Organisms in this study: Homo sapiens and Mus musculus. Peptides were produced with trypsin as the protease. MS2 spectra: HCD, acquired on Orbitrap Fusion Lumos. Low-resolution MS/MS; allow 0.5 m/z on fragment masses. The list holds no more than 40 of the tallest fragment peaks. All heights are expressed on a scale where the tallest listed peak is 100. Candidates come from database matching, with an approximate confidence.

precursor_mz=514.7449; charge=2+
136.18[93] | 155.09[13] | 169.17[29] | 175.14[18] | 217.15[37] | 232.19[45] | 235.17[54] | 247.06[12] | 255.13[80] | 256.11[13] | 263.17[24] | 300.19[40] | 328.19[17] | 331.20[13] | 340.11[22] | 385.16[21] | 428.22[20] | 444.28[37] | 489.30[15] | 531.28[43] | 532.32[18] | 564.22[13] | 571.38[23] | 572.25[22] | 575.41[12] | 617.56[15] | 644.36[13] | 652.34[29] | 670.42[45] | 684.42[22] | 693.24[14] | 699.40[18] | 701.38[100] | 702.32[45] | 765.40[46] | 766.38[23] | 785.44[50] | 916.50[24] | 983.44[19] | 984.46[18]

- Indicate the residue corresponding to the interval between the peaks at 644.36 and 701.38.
  Subtraction gives 57.02, which matches the residue mass of glycine (G) (57.02).

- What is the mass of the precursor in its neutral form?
  1027.475 Da = 2 × (m/z − 1.00728).

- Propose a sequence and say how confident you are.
  1. C(nem)VGLSPDGR, 99%

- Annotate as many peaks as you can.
  175.14 y(1), 232.19 y(2), 300.19 a(2), 328.19 b(2), 385.16 b(3), 444.28 y(4), 531.28 y(5), 532.32 y(5) 13C, 644.36 y(6), 684.42 y(7)-NH3, 701.38 y(7), 702.32 y(7) 13C

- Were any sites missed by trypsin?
  None present.

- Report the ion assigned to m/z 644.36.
  m/z 644.36, ion y(6), the last 6 residues (LSPDGR), charge 1+.

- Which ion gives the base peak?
  At m/z 701.38: y(7), corresponding to the last 7 residues (GLSPDGR), charge 1+.

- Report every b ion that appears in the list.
  b2 and b3.